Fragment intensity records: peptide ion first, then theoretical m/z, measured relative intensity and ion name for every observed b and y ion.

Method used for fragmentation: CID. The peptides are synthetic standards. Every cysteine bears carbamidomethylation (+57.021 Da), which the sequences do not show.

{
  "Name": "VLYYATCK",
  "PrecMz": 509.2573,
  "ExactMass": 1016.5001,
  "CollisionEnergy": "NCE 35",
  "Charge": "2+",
  "msms": [[147.113,5,"y1"],[213.160,202,"b2"],[240.118,2,"y4^2"],[307.143,45,"y2"],[321.649,2,"y5^2"],[376.223,112,"b3"],[403.181,140,"y6^2"],[408.191,100,"y3"],[459.723,27,"y7^2"],[479.228,189,"y4"],[539.286,48,"b4"],[610.324,69,"b5"],[642.292,300,"y5"],[711.371,69,"b6"],[805.355,999,"y6"],[871.402,29,"b7"],[918.439,29,"y7"]]
}

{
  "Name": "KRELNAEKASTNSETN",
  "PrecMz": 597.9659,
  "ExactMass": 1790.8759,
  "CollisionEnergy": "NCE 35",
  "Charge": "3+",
  "msms": [[234.108,73,"y2"],[264.169,1,"b4^2"],[285.203,2,"b2"],[321.190,3,"b5^2"],[356.709,6,"b6^2"],[363.151,6,"y3"],[414.246,8,"b3"],[421.230,31,"b7^2"],[450.183,11,"y4"],[476.223,9,"y9^2"],[485.277,79,"b8^2"],[520.796,158,"b9^2"],[527.330,14,"b4"],[564.226,75,"y5"],[564.312,75,"b10^2"],[614.836,60,"b11^2"],[633.284,1,"y12^2"],[641.373,11,"b5"],[665.274,15,"y6"],[671.857,187,"b12^2"],[689.826,4,"y13^2"],[712.410,7,"b6"],[715.373,113,"b13^2"],[752.306,17,"y7"],[754.347,3,"y14^2"],[779.895,999,"b14^2"],[823.343,46,"y8"],[830.418,879,"b15^2"],[832.398,30,"y15^2"],[841.453,25,"b7"],[951.438,20,"y9"],[969.548,3,"b8"],[1040.585,1,"b9"],[1080.480,4,"y10"],[1151.517,2,"y11"]]
}

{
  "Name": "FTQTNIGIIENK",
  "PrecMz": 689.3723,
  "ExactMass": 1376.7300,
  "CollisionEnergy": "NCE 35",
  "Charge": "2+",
  "msms": [[249.123,53,"b2"],[261.156,143,"y2"],[337.198,19,"y6^2"],[377.182,53,"b3"],[390.198,241,"y3"],[478.230,71,"b4"],[501.285,68,"y9^2"],[503.282,814,"y4"],[565.314,377,"y10^2"],[592.273,160,"b5"],[615.838,212,"y11^2"],[616.366,248,"y5"],[673.388,999,"y6"],[705.357,184,"b6"],[762.378,168,"b7"],[786.472,381,"y7"],[875.462,288,"b8"],[900.515,286,"y8"],[988.546,234,"b9"],[1001.563,344,"y9"],[1117.589,142,"b10"],[1129.621,146,"y10"],[1230.669,32,"y11"],[1231.632,68,"b11"]]
}

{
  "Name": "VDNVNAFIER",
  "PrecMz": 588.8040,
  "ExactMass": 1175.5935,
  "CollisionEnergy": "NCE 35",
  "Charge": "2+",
  "msms": [[175.119,22,"y1"],[215.103,62,"b2"],[304.162,160,"y2"],[318.179,3,"y5^2"],[329.146,176,"b3"],[375.201,1,"y6^2"],[417.246,232,"y3"],[428.214,265,"b4"],[481.756,134,"y8^2"],[539.270,23,"y9^2"],[542.257,111,"b5"],[564.314,422,"y4"],[613.294,112,"b6"],[635.351,266,"y5"],[749.394,999,"y6"],[760.362,75,"b7"],[848.462,140,"y7"],[873.446,69,"b8"],[962.505,188,"y8"],[1002.489,35,"b9"],[1077.532,33,"y9"]]
}

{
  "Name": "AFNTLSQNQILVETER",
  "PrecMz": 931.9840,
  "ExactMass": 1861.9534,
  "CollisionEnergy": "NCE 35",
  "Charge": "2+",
  "msms": [[304.162,21,"y2"],[333.156,17,"b3"],[405.209,188,"y3"],[434.203,35,"b4"],[494.277,6,"y8^2"],[534.252,707,"y4"],[547.287,134,"b5"],[551.299,5,"y9^2"],[615.328,35,"y10^2"],[633.320,433,"y5"],[634.320,103,"b6"],[658.844,22,"y11^2"],[715.386,21,"y12^2"],[746.404,535,"y6"],[762.378,60,"b7"],[765.910,30,"y13^2"],[822.931,108,"y14^2"],[859.488,278,"y7"],[876.421,81,"b8"],[896.465,81,"y15^2"],[987.547,175,"y8"],[1004.480,94,"b9"],[1101.590,353,"y9"],[1117.564,239,"b10"],[1229.648,205,"y10"],[1230.648,269,"b11"],[1316.680,999,"y11"],[1329.716,498,"b12"],[1429.765,97,"y12"],[1458.759,164,"b13"],[1530.812,42,"y13"],[1559.806,29,"b14"],[1644.855,5,"y14"],[1688.849,27,"b15"]]
}